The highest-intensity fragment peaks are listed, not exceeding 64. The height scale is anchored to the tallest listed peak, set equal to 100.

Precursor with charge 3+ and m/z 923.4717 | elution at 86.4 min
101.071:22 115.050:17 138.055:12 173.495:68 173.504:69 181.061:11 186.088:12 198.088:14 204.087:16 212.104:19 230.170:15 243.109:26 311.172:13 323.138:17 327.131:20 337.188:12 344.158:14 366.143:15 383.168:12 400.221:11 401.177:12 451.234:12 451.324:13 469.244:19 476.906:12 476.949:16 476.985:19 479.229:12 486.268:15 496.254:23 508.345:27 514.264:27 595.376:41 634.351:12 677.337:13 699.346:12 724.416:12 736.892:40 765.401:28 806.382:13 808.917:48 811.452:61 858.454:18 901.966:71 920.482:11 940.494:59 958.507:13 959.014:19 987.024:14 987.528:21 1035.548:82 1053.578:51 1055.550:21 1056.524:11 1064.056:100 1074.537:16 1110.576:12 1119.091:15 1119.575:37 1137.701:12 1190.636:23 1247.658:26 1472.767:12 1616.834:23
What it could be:
1. GGQTGLQGPGLSVSGPQGHLESESGK(tmtpro), 0.99
Modifications: a TMTpro tag on K26 | Elemental formula: C110[13C]7H191N33[15N]2O42 | Mass error: -4.6 ppm | Explained intensity: 71% | Species: Mus musculus | Neutral mass: 2767.393 Da
Identified fragments:
  101.07 imm Q
  115.05 b_2
  186.09 internal-GQ
  212.10 internal-GPG
  243.11 b_3
  327.13 b_4-NH3
  344.16 b_4
  383.17 b_5-H2O
  400.22 internal-QTGL
  401.18 b_5
  451.32 y_1
  486.27 a_6
  496.25 b_6-H2O
  508.35 y_2
  514.26 b_6
  595.38 y_3
  699.35 b_8
  724.42 y_4
  736.89 y_11 2+
  765.40 y_12 2+
  808.92 y_13 2+
  811.45 y_5
  858.45 y_14 2+
  901.97 y_15 2+
  940.49 y_6
  958.51 y_16 2+
  959.01 y_16 2+ iso1
  987.02 y_17 2+
  987.53 y_17 2+ iso1
  1035.55 y_18 2+
  1053.58 y_7
  1055.55 y_19-NH3 2+
  1064.06 y_19 2+
  1119.09 y_20-H2O 2+
  1119.58 y_20-NH3 2+
  1190.64 y_8
  1247.66 y_9
  1472.77 y_11
  1616.83 y_13

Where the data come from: This one is from Mus musculus. Protease for the digest: trypsin. Setup: Orbitrap Fusion, HCD.